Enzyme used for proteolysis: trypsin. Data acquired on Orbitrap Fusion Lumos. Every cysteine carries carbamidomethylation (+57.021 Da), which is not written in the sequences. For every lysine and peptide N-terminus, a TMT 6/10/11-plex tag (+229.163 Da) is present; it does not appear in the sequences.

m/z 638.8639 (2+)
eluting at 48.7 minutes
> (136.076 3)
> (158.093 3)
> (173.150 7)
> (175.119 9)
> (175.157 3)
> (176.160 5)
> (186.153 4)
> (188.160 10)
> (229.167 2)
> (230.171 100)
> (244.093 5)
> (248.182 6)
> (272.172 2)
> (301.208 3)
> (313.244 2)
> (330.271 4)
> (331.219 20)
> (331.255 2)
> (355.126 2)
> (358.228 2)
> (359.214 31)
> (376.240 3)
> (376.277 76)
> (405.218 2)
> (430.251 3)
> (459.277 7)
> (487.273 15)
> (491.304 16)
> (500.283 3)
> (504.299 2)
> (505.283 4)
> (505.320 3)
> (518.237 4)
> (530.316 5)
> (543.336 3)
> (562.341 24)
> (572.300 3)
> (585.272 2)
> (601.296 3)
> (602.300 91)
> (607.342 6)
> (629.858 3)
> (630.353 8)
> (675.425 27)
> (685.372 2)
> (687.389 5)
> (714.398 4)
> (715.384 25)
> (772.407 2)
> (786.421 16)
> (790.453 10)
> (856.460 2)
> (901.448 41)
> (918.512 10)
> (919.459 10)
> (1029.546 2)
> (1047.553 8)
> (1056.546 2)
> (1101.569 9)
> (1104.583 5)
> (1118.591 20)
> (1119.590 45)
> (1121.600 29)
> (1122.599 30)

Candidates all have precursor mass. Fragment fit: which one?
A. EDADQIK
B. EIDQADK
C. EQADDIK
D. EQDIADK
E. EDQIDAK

Candidate D: EQDIADK. How many b and y ions match? 4 for A, 8 for B, 6 for C, 12 for D and 8 for E.

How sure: secure, 99%
Fragment ions:
- cleaved tag, 230.171
- int QD, 244.093
- a1, 331.219
- b1, 359.214
- y1, 376.277
- a2, 459.277
- b2, 487.273
- y2, 491.304
- y3, 562.341
- b3-NH3, 585.272
- b3, 602.300
- parent-H2O++, 629.858
- parent-NH3++, 630.353
- y4, 675.425
- a4, 687.389
- b4, 715.384
- b5, 786.421
- y5, 790.453
- b6, 901.448
- y6, 918.512